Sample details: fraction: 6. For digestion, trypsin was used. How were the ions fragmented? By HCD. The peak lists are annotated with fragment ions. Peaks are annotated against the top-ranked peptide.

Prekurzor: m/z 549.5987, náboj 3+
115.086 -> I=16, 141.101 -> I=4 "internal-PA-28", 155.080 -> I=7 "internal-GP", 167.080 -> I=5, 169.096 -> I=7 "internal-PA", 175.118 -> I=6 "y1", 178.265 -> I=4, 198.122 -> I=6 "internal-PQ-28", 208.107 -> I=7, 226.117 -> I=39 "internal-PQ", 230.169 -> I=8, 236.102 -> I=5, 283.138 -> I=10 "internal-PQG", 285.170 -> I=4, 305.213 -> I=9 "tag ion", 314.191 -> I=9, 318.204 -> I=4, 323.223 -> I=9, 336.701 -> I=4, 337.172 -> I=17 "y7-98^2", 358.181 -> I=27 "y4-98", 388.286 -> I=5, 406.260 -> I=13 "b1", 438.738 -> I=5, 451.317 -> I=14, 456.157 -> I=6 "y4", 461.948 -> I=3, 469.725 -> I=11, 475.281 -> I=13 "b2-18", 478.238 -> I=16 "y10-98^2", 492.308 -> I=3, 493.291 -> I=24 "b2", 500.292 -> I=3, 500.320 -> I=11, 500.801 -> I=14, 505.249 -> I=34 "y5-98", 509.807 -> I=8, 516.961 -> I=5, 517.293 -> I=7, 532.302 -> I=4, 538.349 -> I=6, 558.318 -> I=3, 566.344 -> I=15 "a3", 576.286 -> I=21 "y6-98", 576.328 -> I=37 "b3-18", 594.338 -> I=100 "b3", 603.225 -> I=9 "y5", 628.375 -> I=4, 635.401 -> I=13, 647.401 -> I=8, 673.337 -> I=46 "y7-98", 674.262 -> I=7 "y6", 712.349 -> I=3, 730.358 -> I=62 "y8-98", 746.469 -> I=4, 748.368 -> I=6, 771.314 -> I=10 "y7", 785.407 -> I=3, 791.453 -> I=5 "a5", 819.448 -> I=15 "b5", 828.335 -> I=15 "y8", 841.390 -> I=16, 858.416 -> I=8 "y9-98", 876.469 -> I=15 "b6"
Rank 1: (+304.21)-TSTPQGPAFGGS(+79.97)R (98%)
Calculated monoisotopic mass: 1645.7786 Da | Precursor mass error: -2.6 ppm | Share of listed intensity explained: 72% | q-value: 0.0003